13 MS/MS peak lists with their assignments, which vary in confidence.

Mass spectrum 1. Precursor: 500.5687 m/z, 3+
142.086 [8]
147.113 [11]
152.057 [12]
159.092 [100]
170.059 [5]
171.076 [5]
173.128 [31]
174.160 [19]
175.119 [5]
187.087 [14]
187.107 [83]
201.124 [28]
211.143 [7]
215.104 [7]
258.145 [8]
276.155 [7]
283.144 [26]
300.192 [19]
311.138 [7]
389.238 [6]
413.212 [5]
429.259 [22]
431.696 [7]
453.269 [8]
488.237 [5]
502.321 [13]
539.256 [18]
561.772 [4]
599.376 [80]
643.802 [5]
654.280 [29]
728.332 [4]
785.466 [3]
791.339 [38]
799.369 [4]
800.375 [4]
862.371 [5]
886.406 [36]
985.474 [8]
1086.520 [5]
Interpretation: DVYFLAHN[+0.9840]SNYR
Est. probability: 98%
Cleavages seen: 8 of 11 | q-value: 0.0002 | From protein: Uncharacterized protein F23B12.7 (F23B12.7, Q19753) | Observed mass: 1498.684 Da | Stretches of unproven order: D1-V2, S9-Y11
Explained peaks:
| m/z | ion |
|---|---|
| 175.119 | y1 |
| 187.107 | a2 |
| 215.104 | b2 |
| 431.696 | y7++ |
| 488.237 | y8++ |
| 539.256 | y4 |
| 561.772 | y9++ |
| 654.280 | y5 |
| 791.339 | y6 |
| 862.371 | y7 |

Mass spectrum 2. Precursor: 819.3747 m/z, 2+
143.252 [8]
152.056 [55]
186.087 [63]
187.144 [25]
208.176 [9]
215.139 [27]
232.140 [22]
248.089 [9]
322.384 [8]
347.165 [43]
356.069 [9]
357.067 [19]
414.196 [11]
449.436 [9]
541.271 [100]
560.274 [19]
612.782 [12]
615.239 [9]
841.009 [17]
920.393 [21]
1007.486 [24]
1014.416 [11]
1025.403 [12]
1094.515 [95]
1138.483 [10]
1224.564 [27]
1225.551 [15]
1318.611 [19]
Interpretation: ANIDPIDDQDPPN[+0.9840]GR
Est. probability: 80%
Observed mass: 1636.735 Da
Explained peaks:
| m/z | ion |
|---|---|
| 186.087 | b2 |
| 232.140 | y2 |
| 347.165 | y3 |
| 414.196 | b4 |
| 541.271 | y5 |
| 612.782 | y11++ |
| 1014.416 | y9 |
| 1224.564 | y11 |

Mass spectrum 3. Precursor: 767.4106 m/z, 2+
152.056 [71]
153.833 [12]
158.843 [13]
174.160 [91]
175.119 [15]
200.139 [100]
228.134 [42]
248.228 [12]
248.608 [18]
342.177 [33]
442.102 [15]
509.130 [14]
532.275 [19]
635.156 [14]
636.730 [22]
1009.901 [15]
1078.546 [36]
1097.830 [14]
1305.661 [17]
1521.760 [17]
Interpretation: NLNIANFTIGNVDK as its M+1 isotope
Est. probability: 80%
Observed mass: 1532.807 Da (M+1 peak)
Explained peaks:
| m/z | ion |
|---|---|
| 200.139 | a2 |
| 228.134 | b2 |
| 342.177 | b3 |
| 532.275 | y5 |
| 1078.546 | y10 |
| 1305.661 | y12 |

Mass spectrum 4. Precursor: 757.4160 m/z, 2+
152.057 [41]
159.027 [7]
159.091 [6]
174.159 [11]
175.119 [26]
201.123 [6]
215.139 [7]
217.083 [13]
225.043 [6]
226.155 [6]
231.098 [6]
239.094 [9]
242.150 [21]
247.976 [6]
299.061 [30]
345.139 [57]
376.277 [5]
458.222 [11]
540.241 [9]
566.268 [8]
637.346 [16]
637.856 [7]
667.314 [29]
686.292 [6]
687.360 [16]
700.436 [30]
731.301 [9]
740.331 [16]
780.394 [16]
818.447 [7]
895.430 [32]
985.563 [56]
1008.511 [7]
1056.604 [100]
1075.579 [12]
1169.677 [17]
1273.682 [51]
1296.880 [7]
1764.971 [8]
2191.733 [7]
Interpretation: SEQLAN[+0.9840]GLPTTLIR
Est. probability: 85%
Cleavages seen: 6 of 13 | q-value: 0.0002 | From protein: CCR4-NOT transcription complex subunit let-711 (let-711, Q20937) | Observed mass: 1512.817 Da | Stretches of unproven order: S1-E2, N6-L8, P9-I13
Explained peaks:
| m/z | ion |
|---|---|
| 175.119 | y1 |
| 215.139 | internal TL |
| 217.083 | b2 |
| 242.150 | internal QL |
| 345.139 | b3 |
| 458.222 | b4 |
| 700.436 | y6 |
| 985.563 | y9 |
| 1056.604 | y10 |
| 1169.677 | y11 |

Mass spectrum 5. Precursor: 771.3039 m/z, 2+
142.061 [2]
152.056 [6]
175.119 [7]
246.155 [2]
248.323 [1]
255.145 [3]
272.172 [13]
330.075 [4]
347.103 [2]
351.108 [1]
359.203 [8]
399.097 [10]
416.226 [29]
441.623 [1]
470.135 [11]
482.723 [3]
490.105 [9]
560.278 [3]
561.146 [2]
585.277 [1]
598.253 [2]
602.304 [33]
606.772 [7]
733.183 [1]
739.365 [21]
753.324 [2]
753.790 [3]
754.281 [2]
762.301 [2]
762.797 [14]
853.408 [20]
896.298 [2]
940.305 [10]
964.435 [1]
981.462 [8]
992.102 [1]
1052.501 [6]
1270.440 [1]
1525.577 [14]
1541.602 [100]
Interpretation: C[+39.9949]GEC[+57.0215]AQNHWGSPR
Est. probability: 70%
Observed mass: 1540.593 Da
Explained peaks:
| m/z | ion |
|---|---|
| 175.119 | y1 |
| 255.145 | y2-NH3 |
| 272.172 | y2 |
| 330.075 | b3 |
| 347.103 | internal GEC[+57.0215] |
| 359.203 | y3 |
| 416.226 | y4 |
| 482.723 | y8-NH3++ |
| 490.105 | b4 |
| 561.146 | b5 |
| 585.277 | y5-NH3 |
| 598.253 | y10-NH3++ |
| 602.304 | y5 |
| 606.772 | y10++ |
| 739.365 | y6 |
| 762.301 | precursor-H2O++ |
| 762.797 | precursor-NH3++ |
| 853.408 | y7 |
| 940.305 | b8 |
| 964.435 | y8-NH3 |
| 981.462 | y8 |
| 1052.501 | y9 |
| 1270.440 | b11 |
| 1541.602 | precursor |

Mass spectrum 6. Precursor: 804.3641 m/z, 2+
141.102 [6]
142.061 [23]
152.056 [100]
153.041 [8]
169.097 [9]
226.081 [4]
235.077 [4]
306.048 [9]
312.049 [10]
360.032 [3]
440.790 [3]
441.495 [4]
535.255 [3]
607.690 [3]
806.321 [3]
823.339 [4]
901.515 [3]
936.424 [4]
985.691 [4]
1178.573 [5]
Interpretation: PATC[+57.0215]ELIQC[+57.0215]C[+57.0215]VEK
Est. probability: 90%
Cleavages seen: 4 of 12 | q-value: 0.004 | From protein: Tat-binding homolog 7 (lex-1, P54816) | Observed mass: 1606.714 Da | Stretches of unproven order: P1-A2, T3-L6, Q8-C9, C10-K13
Explained peaks:
| m/z | ion |
|---|---|
| 141.102 | a2 |
| 169.097 | b2 |
| 535.255 | y4 |
| 806.321 | y6-NH3 |
| 823.339 | y6 |
| 936.424 | y7 |

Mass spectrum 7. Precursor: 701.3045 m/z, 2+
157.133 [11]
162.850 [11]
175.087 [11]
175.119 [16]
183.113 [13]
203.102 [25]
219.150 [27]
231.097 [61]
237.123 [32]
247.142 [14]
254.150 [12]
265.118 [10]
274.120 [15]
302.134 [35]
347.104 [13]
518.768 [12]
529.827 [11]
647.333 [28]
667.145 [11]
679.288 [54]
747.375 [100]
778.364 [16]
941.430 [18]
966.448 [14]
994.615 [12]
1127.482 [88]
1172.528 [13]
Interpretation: LC[+57.0215]ADYVSENSDK as its M+1 isotope
Est. probability: 90%
Cleavages seen: 4 of 11 | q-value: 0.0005 | From protein: SEC7 domain-containing protein (agef-1, G5EFH7) | Observed mass: 1400.594 Da (M+1 peak) | Stretches of unproven order: L1-C2, A3-D4, S7-K12
Explained peaks:
| m/z | ion |
|---|---|
| 274.120 | b2 |
| 347.104 | internal C[+57.0215]AD |
| 679.288 | y6 |
| 778.364 | y7 |
| 941.430 | y8 |
| 1127.482 | y10 |

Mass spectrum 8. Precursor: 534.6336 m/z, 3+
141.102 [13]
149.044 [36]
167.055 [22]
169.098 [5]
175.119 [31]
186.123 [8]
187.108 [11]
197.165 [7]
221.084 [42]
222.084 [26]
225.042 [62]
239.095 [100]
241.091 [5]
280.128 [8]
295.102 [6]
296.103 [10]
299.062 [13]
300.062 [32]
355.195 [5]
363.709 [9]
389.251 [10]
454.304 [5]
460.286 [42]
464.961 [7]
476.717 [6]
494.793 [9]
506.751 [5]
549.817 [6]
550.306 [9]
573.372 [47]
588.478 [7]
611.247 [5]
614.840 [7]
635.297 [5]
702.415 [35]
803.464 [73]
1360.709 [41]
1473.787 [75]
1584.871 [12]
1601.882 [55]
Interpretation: K[+57.0215]LDEQKTELATLR
Est. probability: 45%
Could also be: [+57.0215]-KLDEQKTELATLR (15%); KLDEQK[+57.0215]TELATLR (10%)
Observed mass: 1600.879 Da
Explained peaks (top candidate):
| m/z | ion |
|---|---|
| 141.102 | b2-H2O++ |
| 175.119 | y1 |
| 186.123 | y3-H2O++ |
| 389.251 | y3 |
| 460.286 | y4 |
| 506.751 | b8-NH3++ |
| 573.372 | y5 |
| 702.415 | y6 |
| 803.464 | y7 |
| 1601.882 | precursor |

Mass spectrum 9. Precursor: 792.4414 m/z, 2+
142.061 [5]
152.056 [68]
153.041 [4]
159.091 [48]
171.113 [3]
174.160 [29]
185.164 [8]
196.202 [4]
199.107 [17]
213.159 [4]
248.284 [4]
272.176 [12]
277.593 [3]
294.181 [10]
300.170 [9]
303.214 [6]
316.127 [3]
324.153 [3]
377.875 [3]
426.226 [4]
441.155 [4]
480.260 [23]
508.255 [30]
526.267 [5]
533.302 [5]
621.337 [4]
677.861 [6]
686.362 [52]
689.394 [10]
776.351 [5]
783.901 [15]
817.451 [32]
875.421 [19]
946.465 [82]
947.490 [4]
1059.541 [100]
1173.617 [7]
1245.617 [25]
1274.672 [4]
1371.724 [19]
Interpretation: IVPTINEGAGVVTSRA
Est. probability: 90%
Cleavages seen: 6 of 15 | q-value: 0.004 | From protein: Acetyl-CoA hydrolase (acer-1, Q18599) | Observed mass: 1582.868 Da | Stretches of unproven order: I1-V2, I5-E7, G8-A9, G10-V11, V12-A16
Explained peaks:
| m/z | ion |
|---|---|
| 185.164 | a2 |
| 213.159 | b2 |
| 533.302 | y5 |
| 686.362 | y14++ |
| 689.394 | y7 |
| 817.451 | y9 |
| 1173.617 | y12 |
| 1274.672 | y13 |
| 1371.724 | y14 |

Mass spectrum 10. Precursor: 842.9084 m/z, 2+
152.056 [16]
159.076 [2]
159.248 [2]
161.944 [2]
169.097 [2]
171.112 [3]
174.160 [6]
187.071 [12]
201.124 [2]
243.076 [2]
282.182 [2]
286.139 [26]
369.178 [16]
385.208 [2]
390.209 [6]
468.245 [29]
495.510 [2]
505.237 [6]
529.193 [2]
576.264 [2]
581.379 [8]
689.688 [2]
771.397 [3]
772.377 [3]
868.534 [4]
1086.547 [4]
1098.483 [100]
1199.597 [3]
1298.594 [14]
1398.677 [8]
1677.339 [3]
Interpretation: GEVVSFLSNWFQDR as its M+1 isotope
Est. probability: 45%
Observed mass: 1683.802 Da (M+1 peak)
Explained peaks:
| m/z | ion |
|---|---|
| 159.076 | a2 |
| 187.071 | b2 |
| 286.139 | b3 |
| 385.208 | b4 |
| 1398.677 | y11 |

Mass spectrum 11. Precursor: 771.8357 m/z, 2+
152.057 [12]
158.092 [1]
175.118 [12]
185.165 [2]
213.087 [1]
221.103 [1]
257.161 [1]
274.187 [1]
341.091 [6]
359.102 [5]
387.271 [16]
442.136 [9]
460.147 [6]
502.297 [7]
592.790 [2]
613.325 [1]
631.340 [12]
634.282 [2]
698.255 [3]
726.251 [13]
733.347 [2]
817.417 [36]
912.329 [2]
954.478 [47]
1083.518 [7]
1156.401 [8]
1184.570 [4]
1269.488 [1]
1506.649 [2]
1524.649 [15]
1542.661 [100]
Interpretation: C[+39.9949]SQTEHWEDLVR
Est. probability: 70%
Observed mass: 1541.657 Da
Explained peaks:
| m/z | ion |
|---|---|
| 158.092 | y1-NH3 |
| 175.118 | y1 |
| 257.161 | y2-NH3 |
| 274.187 | y2 |
| 341.091 | b3-H2O |
| 359.102 | b3 |
| 387.271 | y3 |
| 442.136 | b4-H2O |
| 460.147 | b4 |
| 502.297 | y4 |
| 592.790 | y9++ |
| 613.325 | y5-H2O |
| 631.340 | y5 |
| 698.255 | a6 |
| 726.251 | b6 |
| 817.417 | y6 |
| 912.329 | b7 |
| 954.478 | y7 |
| 1083.518 | y8 |
| 1156.401 | b9 |
| 1184.570 | y9 |
| 1269.488 | b10 |
| 1542.661 | precursor |

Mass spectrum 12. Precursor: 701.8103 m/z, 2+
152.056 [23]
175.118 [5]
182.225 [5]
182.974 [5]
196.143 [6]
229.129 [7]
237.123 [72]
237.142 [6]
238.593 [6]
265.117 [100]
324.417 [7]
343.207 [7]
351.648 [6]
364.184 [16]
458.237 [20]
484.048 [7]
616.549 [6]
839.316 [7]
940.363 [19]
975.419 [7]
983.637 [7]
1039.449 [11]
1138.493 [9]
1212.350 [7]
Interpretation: TYVVTGN[+0.9840]M[+15.9949]GSNDK
Est. probability: 55%
Could also be: TYVVTGNM[+15.9949]GSN[+0.9840]DK (20%)
Observed mass: 1401.606 Da
Explained peaks (top candidate):
| m/z | ion |
|---|---|
| 237.123 | a2 |
| 265.117 | b2 |
| 364.184 | b3 |
| 839.316 | y8 |
| 940.363 | y9 |
| 1138.493 | y11 |

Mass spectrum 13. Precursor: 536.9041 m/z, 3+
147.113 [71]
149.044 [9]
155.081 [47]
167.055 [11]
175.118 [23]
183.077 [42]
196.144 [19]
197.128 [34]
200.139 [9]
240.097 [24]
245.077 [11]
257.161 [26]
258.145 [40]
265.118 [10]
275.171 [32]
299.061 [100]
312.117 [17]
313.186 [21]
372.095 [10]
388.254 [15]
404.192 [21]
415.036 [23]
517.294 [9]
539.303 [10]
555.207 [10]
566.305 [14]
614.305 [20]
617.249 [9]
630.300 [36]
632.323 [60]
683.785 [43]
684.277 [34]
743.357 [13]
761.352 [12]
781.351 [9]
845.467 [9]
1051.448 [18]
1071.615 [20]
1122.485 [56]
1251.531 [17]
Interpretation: QLDEAEDEMSRER as its M+1 isotope
Est. probability: 99%
Cleavages seen: 6 of 12 | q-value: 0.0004 | From protein: Myosin-11 (nmy-1, Q20641) | Observed mass: 1607.690 Da (M+1 peak) | Stretches of unproven order: Q1-L2, E6-D7, E8-E12
Explained peaks:
| m/z | ion |
|---|---|
| 175.118 | y1 |
| 404.192 | y6++ |
| 683.785 | y11++ |
| 1051.448 | y8 |
| 1122.485 | y9 |
| 1251.531 | y10 |

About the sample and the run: Derived from Caenorhabditis elegans. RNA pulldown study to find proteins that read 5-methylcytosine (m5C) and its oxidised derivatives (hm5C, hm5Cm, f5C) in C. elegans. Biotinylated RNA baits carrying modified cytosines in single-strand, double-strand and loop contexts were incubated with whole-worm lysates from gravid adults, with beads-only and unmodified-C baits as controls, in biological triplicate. Whole-worm lysate pulldown with biotinylated modified RNA baits; TCEP reduction, iodoacetamide alkylation, Lys-C/trypsin digestion, C18 desalting; nano RP-LC (50 cm EASY-Spray C18, 4 h gradient) on Q Exactive, DDA top-15 HCD; MaxQuant, iBAQ. The peptides result from digestion with trypsin. Spectra from Q Exactive. Multiply charged fragments may be listed at their singly charged m/z, since the data were charge-deconvoluted.